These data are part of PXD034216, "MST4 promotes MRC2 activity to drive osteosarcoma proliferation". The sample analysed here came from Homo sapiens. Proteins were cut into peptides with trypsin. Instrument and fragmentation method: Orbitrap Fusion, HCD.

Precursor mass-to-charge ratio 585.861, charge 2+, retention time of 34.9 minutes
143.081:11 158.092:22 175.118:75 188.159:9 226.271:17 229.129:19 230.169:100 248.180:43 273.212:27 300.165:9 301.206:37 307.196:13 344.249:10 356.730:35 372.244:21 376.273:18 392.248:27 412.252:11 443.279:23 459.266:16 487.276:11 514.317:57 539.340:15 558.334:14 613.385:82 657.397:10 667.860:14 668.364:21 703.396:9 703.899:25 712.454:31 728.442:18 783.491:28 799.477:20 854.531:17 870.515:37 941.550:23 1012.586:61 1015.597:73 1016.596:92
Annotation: 143.081 is int(AA) | 158.092 is y1-NH3 | 175.118 is y1 | 229.129 is y2-NH3 | 230.169 is cleaved tag | 273.212 is a1 | 300.165 is y3-NH3 | 301.206 is b1 | 344.249 is a2 | 372.244 is b2 | 443.279 is b3 | 459.266 is y5 | 514.317 is b4 | 558.334 is y6 | 613.385 is b5 | 657.397 is y7 | 712.454 is b6 | 728.442 is y8 | 783.491 is b7 | 799.477 is y9 | 854.531 is b8 | 870.515 is y10
Peptide: (tmt)-AAAAVVAAAAR (99%)
Modified residues: a TMT 6/10/11-plex tag on the N-terminus
Molecular formula: C48[13C]4H92N15[15N]O14
Monoisotopic mass: 1169.7083 Da
Intensity explained: 57%
Order not shown by the fragments: none